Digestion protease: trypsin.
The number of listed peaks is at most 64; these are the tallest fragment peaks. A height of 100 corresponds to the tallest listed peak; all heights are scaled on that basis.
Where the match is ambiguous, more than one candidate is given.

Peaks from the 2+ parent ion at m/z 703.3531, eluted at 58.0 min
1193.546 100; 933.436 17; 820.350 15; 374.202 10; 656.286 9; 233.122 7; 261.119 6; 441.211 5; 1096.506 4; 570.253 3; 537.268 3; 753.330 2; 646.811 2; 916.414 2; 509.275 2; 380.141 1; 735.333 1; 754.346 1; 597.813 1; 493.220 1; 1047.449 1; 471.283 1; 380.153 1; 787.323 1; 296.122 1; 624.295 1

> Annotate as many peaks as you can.
int. PY (261.119) | int. YSE (380.141) | y3 (441.211) | int. PYLY (537.268) | y4 (570.253) | int. PYLYS (624.295) | y10(2+) (646.811) | y6 (820.350) | y7-NH3 (916.414) | y7 (933.436) | y8 (1096.506) | y9 (1193.546)

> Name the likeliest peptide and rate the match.
* LVPYLYSEYMK - secure